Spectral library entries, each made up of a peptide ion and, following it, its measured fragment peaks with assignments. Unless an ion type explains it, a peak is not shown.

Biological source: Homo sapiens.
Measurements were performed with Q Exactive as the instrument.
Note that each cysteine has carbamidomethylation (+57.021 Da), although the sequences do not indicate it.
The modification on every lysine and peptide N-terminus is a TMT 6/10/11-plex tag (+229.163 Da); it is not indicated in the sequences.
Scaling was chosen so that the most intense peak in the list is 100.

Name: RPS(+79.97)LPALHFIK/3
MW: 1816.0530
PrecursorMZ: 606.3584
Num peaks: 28
110.0718 100 immonium H
120.0812 7 immonium F
141.1021 2 int. PA-CO
169.0976 4 int. PA
223.1554 2 int. LH-CO
230.1705 39 whole tag
251.1504 2 int. LH
257.1394 10 int. HF-CO
276.6772 2 b3-H3PO4++
285.1346 9 int. HF
376.2762 59 y1
386.2729 11 b1
387.2478 2 y4++
398.2193 1 int. LHF
473.8037 1 b7-H3PO4++
489.3602 44 y2
542.3340 2 b8-H3PO4++
552.3463 7 b3-H3PO4
573.7018 1 p-H3PO4+++
574.0354 2 p-H3PO4+++ isotope
636.4288 44 y3
665.4306 5 b4-H3PO4
666.4250 1 b4-H3PO4 isotope
762.4807 1 b5-H3PO4
773.4867 11 y4
833.5218 4 b6-H3PO4
946.6050 7 b7-H3PO4
1054.6628 2 y7
Est. probability: 0.99

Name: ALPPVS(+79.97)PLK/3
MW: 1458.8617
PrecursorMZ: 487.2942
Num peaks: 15
183.1493 6 int. LP-CO
211.1444 2 int. LP
230.1703 18 whole tag
273.2130 4 a1
301.2075 21 b1
359.2490 2 y1-NH3
376.2760 32 y1
386.2968 7 a2
414.2917 100 b2
489.3604 18 y2
511.3438 2 b3
586.4138 5 y3
655.4317 3 y4-H3PO4
754.5034 6 y5-H3PO4
851.5558 3 y6-H3PO4
Est. probability: 0.99